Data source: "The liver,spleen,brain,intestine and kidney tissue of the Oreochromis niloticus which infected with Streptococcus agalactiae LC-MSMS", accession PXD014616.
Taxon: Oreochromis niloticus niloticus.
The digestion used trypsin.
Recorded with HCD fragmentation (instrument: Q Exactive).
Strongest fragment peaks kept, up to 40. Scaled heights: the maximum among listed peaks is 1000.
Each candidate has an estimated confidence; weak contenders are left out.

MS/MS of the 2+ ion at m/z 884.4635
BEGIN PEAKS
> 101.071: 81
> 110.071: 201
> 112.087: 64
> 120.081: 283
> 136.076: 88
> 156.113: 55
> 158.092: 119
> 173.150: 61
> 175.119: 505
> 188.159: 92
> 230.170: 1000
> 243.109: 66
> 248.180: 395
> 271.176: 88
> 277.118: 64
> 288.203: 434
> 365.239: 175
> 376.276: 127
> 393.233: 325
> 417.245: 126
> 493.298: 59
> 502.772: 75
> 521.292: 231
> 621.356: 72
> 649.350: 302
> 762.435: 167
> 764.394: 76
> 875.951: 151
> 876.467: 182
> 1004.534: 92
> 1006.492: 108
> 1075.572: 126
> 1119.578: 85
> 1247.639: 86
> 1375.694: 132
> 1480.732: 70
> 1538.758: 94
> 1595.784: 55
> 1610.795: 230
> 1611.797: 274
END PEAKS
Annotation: 175.119 (y1) | 288.203 (y2) | 417.245 (y3) | 764.394 (y6) | 1006.492 (y8) | 1119.578 (y9) | 1247.639 (y10) | 1375.694 (y11) | 393.233 (b1) | 521.292 (b2) | 649.350 (b3) | 762.435 (b4) | 1004.534 (b6) | 1075.572 (b7) | 1480.732 (b10) | 158.092 (y1-NH3) | 271.176 (y2-NH3) | 365.239 (a1) | 493.298 (a2) | 621.356 (a3) | 875.951 (precursor-NH3²⁺) | 243.109 (NQ internal) | 277.118 (FE internal) | 101.071 (Q immonium) | 112.087 (R-NH3 immonium) | 120.081 (F immonium) | 136.076 (Y immonium) | 230.170 (tag ion)
Putative peptide: [TMT6plex]-YQQINQAFEELR - almost certain
Mass error: -1.7 ppm
Cleavages seen: 9 of 11
Protein match: Signal transducer and activator of transcription (stat5a, A0A669BVC8)
Protein positions: 158-169
Residues the ladder does not order: N5-Q6, F8-E9